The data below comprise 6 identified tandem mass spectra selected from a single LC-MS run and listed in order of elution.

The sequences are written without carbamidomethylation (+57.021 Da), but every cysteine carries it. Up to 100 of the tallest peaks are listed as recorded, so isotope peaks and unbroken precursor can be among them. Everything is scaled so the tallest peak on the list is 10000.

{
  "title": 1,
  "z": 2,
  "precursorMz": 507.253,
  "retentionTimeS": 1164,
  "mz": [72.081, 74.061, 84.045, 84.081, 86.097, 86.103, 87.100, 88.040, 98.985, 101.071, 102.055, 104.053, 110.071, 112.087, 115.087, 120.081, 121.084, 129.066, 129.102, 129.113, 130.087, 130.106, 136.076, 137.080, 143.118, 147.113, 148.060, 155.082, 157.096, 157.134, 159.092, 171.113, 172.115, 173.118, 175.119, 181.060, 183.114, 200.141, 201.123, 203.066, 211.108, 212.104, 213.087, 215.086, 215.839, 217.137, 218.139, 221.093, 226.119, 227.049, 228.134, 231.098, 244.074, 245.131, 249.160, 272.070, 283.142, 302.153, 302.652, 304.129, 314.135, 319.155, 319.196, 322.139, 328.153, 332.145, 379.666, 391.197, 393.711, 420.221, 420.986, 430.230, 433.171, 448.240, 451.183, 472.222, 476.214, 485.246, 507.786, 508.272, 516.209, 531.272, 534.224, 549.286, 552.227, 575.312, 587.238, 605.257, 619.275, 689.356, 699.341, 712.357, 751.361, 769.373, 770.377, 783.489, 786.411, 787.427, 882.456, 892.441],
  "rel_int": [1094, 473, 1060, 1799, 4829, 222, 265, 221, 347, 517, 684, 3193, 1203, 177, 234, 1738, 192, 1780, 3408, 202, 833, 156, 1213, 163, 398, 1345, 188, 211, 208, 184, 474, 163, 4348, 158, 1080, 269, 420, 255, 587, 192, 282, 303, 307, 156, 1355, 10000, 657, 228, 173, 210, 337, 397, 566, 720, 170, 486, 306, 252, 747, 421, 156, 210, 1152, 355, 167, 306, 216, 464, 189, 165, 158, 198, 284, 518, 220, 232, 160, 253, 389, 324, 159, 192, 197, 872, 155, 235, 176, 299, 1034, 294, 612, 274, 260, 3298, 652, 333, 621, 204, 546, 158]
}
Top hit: MIGYTETAK
Conf.: secure, 99%
Annotation: 74.061 (imm T), 84.045 (imm E-H2O), 84.081 (imm K-NH3), 86.097 (imm L/I), 87.100 (imm L/I isotope), 102.055 (imm E), 104.053 (imm M), 129.102 (y1-H2O), 130.087 (y1-NH3), 130.106 (y1-H2O isotope), 136.076 (imm Y), 137.080 (imm Y isotope), 143.118 (IG-CO internal), 147.113 (y1), 171.113 (IG internal), 200.141 (y2-H2O), 201.123 (y2-NH3), 213.087 (TE-H2O internal), 217.137 (a2), 218.139 (a2 isotope), 221.093 (GY internal), 231.098 (TE internal), 245.131 (b2), 302.153 (b3), 304.129 (GYT-H2O internal), 314.135 (TET-H2O internal), 319.196 (y3), 322.139 (GYT internal), 332.145 (TET internal), 430.230 (y4-H2O), 448.240 (y4), 451.183 (GYTE internal), 531.272 (y5-H2O), 549.286 (y5), 712.357 (y6), 751.361 (y7-H2O), 769.373 (y7), 770.377 (y7 isotope), 882.456 (y8)
Further peaks fit a co-eluting peptide: LNPNAISER/2 at m/z 507.27, with 175.119 (y1), 228.134 (b2), 391.197 (y3), 575.312 (y5), 689.356 (y6), 786.411 (y7)

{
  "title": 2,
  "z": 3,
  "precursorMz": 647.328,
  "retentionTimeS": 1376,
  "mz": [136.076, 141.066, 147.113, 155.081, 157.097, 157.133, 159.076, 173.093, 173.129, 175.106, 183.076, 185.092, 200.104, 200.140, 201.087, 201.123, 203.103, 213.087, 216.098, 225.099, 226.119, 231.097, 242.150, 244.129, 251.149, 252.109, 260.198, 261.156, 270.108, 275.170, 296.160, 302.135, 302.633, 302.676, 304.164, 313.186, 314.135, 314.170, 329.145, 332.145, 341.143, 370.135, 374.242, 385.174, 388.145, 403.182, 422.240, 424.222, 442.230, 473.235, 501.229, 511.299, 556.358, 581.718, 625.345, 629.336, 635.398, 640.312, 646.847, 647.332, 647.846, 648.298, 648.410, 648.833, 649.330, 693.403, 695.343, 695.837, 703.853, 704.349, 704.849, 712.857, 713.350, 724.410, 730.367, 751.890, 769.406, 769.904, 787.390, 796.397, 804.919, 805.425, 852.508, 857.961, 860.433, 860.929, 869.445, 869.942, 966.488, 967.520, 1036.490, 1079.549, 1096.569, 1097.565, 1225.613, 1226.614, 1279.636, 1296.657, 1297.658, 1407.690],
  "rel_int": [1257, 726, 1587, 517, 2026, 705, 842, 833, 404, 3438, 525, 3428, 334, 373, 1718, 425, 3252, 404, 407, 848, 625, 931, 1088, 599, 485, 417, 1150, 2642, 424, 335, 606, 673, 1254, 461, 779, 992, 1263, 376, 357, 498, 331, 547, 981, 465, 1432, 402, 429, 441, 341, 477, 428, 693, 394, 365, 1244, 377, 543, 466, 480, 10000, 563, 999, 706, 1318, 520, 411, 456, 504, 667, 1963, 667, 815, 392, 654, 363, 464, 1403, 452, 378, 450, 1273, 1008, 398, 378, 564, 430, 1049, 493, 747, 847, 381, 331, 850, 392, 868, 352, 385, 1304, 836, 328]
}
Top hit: TTEALQAEEDKVNHLNK
Conf.: secure, 99%
Annotation: 147.113 (y1), 173.093 (EA-CO internal), 175.106 (a2), 183.076 (EA-H2O internal), 185.092 (b2-H2O), 200.104 (QA internal), 201.087 (EA internal), 203.103 (b2), 213.087 (TE-H2O internal), 231.097 (TE internal), 242.150 (LQ internal), 244.129 (y2-NH3), 251.149 (HL internal), 252.109 (NH internal), 261.156 (y2), 296.160 (EAL-H2O internal), 302.135 (TEA internal), 313.186 (ALQ internal), 314.135 (b3-H2O), 314.170 (EAL internal), 329.145 (QAE internal), 332.145 (b3), 374.242 (y3), 385.174 (b4-H2O), 403.182 (b4), 442.230 (EALQ internal), 511.299 (y4), 625.345 (y5), 640.312 (y11-NH3++), 647.332 (prec+++), 703.853 (y12-H2O++), 704.349 (y12-NH3++), 704.849 (y12-NH3++ isotope), 712.857 (y12++), 724.410 (y6), 769.406 (y13++), 769.904 (y13++ isotope), 796.397 (y14-NH3++), 804.919 (y14++), 805.425 (y14++ isotope), 852.508 (y7), 860.433 (y15-H2O++), 860.929 (y15-H2O++ isotope), 869.445 (y15++), 869.942 (y15++ isotope), 967.520 (y8), 1079.549 (y9-NH3), 1096.569 (y9), 1097.565 (y9 isotope), 1225.613 (y10), 1226.614 (y10 isotope), 1279.636 (y11-NH3), 1296.657 (y11), 1297.658 (y11 isotope), 1407.690 (y12-NH3)

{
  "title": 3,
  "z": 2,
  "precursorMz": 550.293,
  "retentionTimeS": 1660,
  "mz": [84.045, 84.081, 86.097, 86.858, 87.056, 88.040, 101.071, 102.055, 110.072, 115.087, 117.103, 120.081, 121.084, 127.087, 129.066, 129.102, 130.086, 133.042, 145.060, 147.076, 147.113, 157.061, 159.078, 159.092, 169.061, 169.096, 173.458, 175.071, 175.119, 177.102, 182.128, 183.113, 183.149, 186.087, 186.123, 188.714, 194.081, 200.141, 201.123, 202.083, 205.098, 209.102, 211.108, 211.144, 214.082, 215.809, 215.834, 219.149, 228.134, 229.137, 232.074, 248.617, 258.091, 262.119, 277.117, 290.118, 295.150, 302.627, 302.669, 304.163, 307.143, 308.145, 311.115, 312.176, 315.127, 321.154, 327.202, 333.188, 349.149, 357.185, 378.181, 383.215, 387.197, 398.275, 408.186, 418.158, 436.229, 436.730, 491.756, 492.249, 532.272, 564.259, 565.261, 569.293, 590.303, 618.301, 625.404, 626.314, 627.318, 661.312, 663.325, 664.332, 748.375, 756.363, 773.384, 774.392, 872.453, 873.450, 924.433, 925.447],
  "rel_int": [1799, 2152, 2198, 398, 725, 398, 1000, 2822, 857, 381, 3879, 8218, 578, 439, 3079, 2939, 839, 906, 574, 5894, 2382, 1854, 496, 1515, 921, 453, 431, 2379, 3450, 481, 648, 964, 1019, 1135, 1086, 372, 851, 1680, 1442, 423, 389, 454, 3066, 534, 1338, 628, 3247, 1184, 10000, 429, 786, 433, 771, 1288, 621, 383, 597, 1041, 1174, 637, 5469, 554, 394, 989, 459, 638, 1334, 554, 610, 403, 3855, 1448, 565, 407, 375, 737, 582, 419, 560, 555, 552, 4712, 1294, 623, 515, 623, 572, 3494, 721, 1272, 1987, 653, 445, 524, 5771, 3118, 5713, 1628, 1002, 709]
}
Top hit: VQVFGWAHR
Conf.: secure, 99%
Annotation: 84.045 (imm Q-NH3), 101.071 (imm Q), 110.072 (imm H), 120.081 (imm F), 121.084 (imm F isotope), 159.092 (imm W), 175.119 (y1), 200.141 (a2), 211.108 (b2-NH3), 228.134 (b2), 229.137 (b2 isotope), 295.150 (y2-NH3), 304.163 (VFG internal), 312.176 (y2), 327.202 (b3), 383.215 (y3), 387.197 (y6++), 492.249 (y8-NH3++), 569.293 (y4), 626.314 (y5), 627.318 (y5 isotope), 756.363 (y6-NH3), 773.384 (y6), 774.392 (y6 isotope), 872.453 (y7), 873.450 (y7 isotope)
Further peaks fit a co-eluting peptide: SSGGFVWACK/2 at m/z 549.76, with 147.113 (y1), 175.071 (b2), 307.143 (y2), 378.181 (y3), 564.259 (y4), 663.325 (y5), 924.433 (y8)

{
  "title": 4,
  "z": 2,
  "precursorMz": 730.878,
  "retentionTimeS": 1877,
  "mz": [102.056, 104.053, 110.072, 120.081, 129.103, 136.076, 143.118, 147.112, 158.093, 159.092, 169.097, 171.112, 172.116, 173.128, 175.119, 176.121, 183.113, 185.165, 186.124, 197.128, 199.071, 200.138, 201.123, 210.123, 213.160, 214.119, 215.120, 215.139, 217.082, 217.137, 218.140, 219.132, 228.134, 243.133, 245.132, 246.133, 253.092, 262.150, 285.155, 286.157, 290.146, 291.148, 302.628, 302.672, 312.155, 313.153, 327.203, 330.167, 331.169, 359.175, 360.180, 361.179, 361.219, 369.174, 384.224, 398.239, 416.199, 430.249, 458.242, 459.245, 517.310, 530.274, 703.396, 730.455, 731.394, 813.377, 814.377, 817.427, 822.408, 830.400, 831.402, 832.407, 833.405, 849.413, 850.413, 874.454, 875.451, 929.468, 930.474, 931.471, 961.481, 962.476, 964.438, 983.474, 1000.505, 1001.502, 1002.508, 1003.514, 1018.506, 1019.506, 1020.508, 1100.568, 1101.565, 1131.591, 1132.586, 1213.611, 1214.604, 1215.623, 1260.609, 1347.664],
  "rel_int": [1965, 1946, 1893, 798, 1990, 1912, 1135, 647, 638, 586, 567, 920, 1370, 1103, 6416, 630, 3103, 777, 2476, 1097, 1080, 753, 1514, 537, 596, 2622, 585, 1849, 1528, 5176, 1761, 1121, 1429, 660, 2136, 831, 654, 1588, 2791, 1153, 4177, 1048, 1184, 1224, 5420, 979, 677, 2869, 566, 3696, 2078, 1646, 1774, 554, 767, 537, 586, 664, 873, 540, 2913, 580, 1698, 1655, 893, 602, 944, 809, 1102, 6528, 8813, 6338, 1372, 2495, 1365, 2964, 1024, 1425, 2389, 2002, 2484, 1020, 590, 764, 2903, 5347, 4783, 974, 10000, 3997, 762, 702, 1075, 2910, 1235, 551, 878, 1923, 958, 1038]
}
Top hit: ISELGSGNWGVVSR
Conf.: secure, 99%
Annotation: 102.056 (imm E), 158.093 (y1-NH3), 159.092 (imm W), 173.128 (a2), 175.119 (y1), 176.121 (y1 isotope), 183.113 (b2-H2O), 201.123 (b2), 262.150 (y2), 312.155 (b3-H2O), 330.167 (b3), 331.169 (b3 isotope), 361.219 (y3), 517.310 (y5), 703.396 (y6), 817.427 (y7), 874.454 (y8), 875.451 (y8 isotope), 961.481 (y9), 962.476 (y9 isotope), 1000.505 (y10-H2O), 1018.506 (y10), 1019.506 (y10 isotope), 1020.508 (y10 2nd isotope), 1131.591 (y11), 1132.586 (y11 isotope), 1347.664 (y13)
Further peaks fit a co-eluting peptide: MINVAVPNTIDDR/2 at m/z 729.37, with 245.132 (b2), 290.146 (y2), 359.175 (b3), 458.242 (b4), 830.400 (y7), 929.468 (y8), 1213.611 (y11)

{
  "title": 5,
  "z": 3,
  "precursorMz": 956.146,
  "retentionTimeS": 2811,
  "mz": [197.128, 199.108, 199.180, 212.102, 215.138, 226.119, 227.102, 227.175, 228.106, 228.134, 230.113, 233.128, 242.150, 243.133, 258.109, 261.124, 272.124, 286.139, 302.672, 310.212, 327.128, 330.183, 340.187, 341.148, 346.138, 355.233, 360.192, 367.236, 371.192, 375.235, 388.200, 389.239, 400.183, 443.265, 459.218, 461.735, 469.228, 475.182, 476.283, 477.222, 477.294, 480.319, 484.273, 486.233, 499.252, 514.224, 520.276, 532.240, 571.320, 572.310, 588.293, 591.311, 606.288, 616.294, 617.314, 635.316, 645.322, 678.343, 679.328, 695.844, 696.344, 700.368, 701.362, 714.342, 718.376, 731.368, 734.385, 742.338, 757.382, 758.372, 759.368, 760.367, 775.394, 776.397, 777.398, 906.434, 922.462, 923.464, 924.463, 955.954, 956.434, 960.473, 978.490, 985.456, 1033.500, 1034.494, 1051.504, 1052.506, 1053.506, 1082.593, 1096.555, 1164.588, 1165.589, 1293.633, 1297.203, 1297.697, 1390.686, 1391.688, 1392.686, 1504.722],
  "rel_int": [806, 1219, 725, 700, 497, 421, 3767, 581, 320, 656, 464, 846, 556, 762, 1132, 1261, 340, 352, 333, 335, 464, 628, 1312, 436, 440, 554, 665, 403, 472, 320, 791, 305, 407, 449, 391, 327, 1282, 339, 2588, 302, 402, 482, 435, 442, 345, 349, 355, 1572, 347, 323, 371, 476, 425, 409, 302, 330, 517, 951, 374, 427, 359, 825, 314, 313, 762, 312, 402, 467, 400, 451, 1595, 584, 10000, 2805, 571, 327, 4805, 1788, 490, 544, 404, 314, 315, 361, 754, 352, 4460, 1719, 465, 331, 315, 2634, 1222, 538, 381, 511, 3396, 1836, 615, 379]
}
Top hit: LLQESFPYVGDLNPEIEFPSDTSIR
Conf.: secure, 99%
Annotation: 199.108 (PE-CO internal), 199.180 (a2), 212.102 (NP internal), 215.138 (EI-CO internal), 227.102 (PE internal), 227.175 (b2), 228.106 (PE internal isotope), 228.134 (LN internal), 230.113 (QE-CO internal), 233.128 (PY-CO internal), 242.150 (LQ internal), 243.133 (EI internal), 258.109 (QE internal), 261.124 (PY internal), 272.124 (VGD internal), 286.139 (GDL internal), 340.187 (PEI internal), 341.148 (NPE internal), 355.233 (b3), 360.192 (PYV internal), 371.192 (LQE internal), 375.235 (y3), 388.200 (y7++), 400.183 (GDLN internal), 461.735 (y8++), 469.228 (PEIE internal), 476.283 (y4), 484.273 (b4), 532.240 (PYVGD internal), 591.311 (y5), 616.294 (PEIEF internal), 645.322 (PYVGDL internal), 678.343 (y6), 695.844 (y12++), 696.344 (y12++ isotope), 700.368 (b6-H2O), 718.376 (b6), 757.382 (y7-H2O), 758.372 (y7-NH3), 775.394 (y7), 776.397 (y7 isotope), 777.398 (y7 2nd isotope), 922.462 (y8), 923.464 (y8 isotope), 924.463 (y8 2nd isotope), 960.473 (b8-H2O), 978.490 (b8), 1033.500 (y9-H2O), 1051.504 (y9), 1052.506 (y9 isotope), 1053.506 (y9 2nd isotope), 1164.588 (y10), 1165.589 (y10 isotope), 1293.633 (y11), 1390.686 (y12), 1391.688 (y12 isotope), 1392.686 (y12 2nd isotope), 1504.722 (y13)

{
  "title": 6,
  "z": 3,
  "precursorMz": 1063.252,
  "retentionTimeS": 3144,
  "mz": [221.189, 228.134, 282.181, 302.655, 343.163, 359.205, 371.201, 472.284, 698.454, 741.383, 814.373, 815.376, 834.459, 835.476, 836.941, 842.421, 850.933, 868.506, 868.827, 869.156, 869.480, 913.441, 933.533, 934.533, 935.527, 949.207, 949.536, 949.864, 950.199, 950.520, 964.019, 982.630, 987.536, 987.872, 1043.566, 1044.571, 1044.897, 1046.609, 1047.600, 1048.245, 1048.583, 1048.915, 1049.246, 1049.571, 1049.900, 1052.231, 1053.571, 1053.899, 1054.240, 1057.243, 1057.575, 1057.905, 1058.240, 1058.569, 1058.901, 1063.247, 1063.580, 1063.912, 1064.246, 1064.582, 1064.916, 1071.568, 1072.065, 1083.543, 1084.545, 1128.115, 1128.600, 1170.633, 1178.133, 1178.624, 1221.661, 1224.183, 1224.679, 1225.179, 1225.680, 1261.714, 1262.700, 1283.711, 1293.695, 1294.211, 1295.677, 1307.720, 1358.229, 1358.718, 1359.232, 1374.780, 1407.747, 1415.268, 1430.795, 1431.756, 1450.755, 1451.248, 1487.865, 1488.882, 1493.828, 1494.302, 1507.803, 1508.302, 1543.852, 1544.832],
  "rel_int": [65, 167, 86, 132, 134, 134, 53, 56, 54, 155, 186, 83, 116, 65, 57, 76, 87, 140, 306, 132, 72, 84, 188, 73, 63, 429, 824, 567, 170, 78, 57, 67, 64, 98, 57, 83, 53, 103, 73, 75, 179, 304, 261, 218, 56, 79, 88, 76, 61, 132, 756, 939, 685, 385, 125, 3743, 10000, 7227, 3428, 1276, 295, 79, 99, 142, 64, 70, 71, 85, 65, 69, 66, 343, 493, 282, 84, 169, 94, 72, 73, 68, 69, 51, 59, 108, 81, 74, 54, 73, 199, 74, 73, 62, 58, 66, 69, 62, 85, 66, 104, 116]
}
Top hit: NLDIERPTYTNLNRLISQIVSSITASLR
Conf.: secure, 99%
Annotation: 228.134 (b2), 343.163 (b3), 371.201 (b6++), 741.383 (b6), 834.459 (y8), 842.421 (b14-NH3++), 850.933 (b14++), 933.533 (y9), 934.533 (y9 isotope), 964.019 (b16++), 987.536 (y26+++), 987.872 (y26+++ isotope), 1046.609 (y10), 1057.243 (prec-H2O+++), 1057.575 (prec-NH3+++), 1057.905 (prec-NH3+++ isotope), 1058.240 (prec-NH3+++ 2nd isotope), 1058.569 (prec-NH3+++ 3rd isotope), 1063.247 (prec+++), 1063.580 (prec+++ isotope), 1063.912 (prec+++ 2nd isotope), 1064.246 (prec+++ 3rd isotope), 1071.568 (b18++), 1072.065 (b18++ isotope), 1128.115 (b19++), 1224.183 (y22++), 1224.679 (y22++ isotope), 1225.179 (y22++ 2nd isotope), 1225.680 (y22++ 3rd isotope), 1261.714 (y12), 1293.695 (y23-NH3++), 1358.229 (y24-NH3++), 1374.780 (y13), 1450.755 (b26++), 1451.248 (b26++ isotope), 1487.865 (y14)

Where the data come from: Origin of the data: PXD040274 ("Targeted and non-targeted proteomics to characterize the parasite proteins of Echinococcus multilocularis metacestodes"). Organism: Echinococcus multilocularis. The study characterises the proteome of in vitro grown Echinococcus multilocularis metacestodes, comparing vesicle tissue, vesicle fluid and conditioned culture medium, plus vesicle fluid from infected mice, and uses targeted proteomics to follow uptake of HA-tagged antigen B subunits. Sample conditions: material: metacestode vesicle tissue; method: nanoLC C18, Q Exactive, data-dependent label-free. The digestion used trypsin. Fragmentation type: HCD.